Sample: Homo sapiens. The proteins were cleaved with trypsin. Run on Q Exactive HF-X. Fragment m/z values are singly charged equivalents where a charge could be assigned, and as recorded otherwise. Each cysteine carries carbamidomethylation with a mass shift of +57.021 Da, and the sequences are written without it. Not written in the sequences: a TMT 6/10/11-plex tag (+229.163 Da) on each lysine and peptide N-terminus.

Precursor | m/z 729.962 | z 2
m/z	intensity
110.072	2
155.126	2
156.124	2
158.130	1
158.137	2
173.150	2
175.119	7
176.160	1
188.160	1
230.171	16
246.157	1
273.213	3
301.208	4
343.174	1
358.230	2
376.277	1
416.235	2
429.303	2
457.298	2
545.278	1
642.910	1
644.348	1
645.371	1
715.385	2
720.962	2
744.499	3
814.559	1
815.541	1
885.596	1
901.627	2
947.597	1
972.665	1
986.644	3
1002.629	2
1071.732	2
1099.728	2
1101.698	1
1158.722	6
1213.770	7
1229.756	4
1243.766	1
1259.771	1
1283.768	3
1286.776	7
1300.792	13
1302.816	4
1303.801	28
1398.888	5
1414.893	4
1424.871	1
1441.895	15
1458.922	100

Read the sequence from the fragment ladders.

For precursor m/z 729.962 and charge 2+: neutral mass 1457.909 Da.

Series: y; read from: C-terminus; start: water plus a proton (19.018):
y1 175.119: +156.101 = R
y2 246.157: +71.038 = A
y(n) 645.371: +399.214 = an open gap
y(n) 1002.629: +357.258 = K(+229.16)
y(n) 1101.698: +99.069 = V
y(n) 1158.722: +57.024 = G
Final y -> MH+: 300.19 = A with the terminal +229.16

The b ions, taken from the N-terminus, build up from a proton (1.007):
b1 301.208: +300.201 = A with the terminal +229.16
b2 358.230: +57.022 = G
b3 457.298: +99.068 = V
b4 814.559: +357.261 = K(+229.16)
b5 885.596: +71.037 = A
b6 986.644: +101.048 = T
b7 1099.728: +113.084 = L/I
b8 1213.770: +114.042 = N
Delta mass, final b ion to full peptide (MH+ minus water): 227.14 = a gap consistent with A + R, or L/I + N, or Q + V

Match: AGVKATLNAR, calculated mass 1457.908 Da. The steps do not tell L from I, so the letters chosen there are not shown by the ladders.

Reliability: almost certain, 99%
What each peak is: 175.12 is y1; 246.16 is y2; 645.37 is y6; 1002.63 is y7; 1101.70 is y8; 1158.72 is y9; 301.21 is b1; 358.23 is b2; 457.30 is b3; 814.56 is b4; 885.60 is b5; 986.64 is b6; 1099.73 is b7; 1213.77 is b8; 642.91 is b9++; 343.17 is y3-NH3; 273.21 is a1; 429.30 is a3; 1071.73 is a7; 720.96 is p-H2O++; 1458.92 is p; 230.17 is cleaved tag